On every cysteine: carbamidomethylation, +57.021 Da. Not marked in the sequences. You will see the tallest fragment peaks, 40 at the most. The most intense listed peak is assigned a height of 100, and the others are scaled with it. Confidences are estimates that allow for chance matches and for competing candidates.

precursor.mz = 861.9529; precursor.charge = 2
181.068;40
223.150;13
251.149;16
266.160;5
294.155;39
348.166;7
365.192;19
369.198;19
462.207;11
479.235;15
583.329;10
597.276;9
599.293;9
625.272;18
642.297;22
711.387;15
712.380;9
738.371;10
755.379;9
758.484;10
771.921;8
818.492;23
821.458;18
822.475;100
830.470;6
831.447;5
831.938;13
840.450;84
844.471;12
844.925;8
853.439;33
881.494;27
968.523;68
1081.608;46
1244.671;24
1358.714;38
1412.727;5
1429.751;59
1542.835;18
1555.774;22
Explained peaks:
y3 369.198
y5 583.329
y6 711.387
y8 881.494
y9 968.523
y10 1081.608
y11 1244.671
y12 1358.714
y13 1429.751
y14 1542.835
y14 2+ 771.921
b2 294.155
b3 365.192
b4 479.235
b5 642.297
b6 755.379
y13-NH3 1412.727
b4-NH3 462.207
b5-NH3 625.272
a2 266.160
prec-NH3 2+ 853.439
Shortlist:
- [Carbamyl]-HIANYISGIQTIGHR, probability 0.99
Modified residues: carbamylation on the N-terminus | Error: -2.8 ppm | Intensity explained: 55% | Cleavages seen: 10 of 14 | From protein: Splicing factor 3B subunit 3 (SF3B3, Q15393) | Location: 985-999 | Protein's organism: Homo sapiens | Measured neutral mass: 1721.891 Da | Order taken from the database: G8-I9, T11-I12, G13-R15

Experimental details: Organism(s): Homo sapiens. Protease used: trypsin. Fragment ions were generated by HCD.